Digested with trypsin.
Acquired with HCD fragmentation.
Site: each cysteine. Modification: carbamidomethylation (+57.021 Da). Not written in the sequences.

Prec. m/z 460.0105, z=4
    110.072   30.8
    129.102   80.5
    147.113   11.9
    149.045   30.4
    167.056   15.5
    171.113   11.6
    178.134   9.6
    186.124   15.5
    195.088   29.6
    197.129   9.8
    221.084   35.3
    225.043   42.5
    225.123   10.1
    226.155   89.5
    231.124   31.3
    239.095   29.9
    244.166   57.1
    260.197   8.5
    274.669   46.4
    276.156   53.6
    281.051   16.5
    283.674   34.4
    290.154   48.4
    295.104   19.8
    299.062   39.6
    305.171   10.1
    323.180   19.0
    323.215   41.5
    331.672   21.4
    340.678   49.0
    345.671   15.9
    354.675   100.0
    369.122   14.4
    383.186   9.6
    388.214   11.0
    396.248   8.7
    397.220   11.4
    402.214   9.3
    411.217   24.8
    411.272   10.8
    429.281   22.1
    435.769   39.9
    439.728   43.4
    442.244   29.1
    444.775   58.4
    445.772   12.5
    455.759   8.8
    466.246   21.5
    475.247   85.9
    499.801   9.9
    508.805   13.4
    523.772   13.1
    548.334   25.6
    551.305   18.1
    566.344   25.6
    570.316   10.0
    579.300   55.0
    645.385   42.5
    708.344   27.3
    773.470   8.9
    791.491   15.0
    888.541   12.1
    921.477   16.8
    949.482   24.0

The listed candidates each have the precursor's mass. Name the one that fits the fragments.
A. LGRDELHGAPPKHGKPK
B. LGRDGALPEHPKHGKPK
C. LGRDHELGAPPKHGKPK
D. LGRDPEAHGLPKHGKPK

LGRDHELGAPPKHGKPK, choice C.

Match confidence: confident, 99%
Fragment ions:
147.113 y1
244.166 y2
429.281 y4
566.344 y5
283.674 y5++
791.491 y7
396.248 y7++
888.541 y8
444.775 y8++
508.805 y10++
171.113 b2
442.244 b4
579.300 b5
290.154 b5++
708.344 b6
354.675 b6++
411.217 b7++
439.728 b8++
949.482 b9
475.247 b9++
523.772 b10++
129.102 y1-H2O
226.155 y2-H2O
411.272 y4-H2O
345.671 b6-H2O++
402.214 b7-H2O++
466.246 b9-H2O++
551.305 a5
455.759 precursor-NH3++++
186.124 GK internal
195.088 HG internal
548.334 PKHGK internal
645.385 PPKHGK internal
110.072 H immonium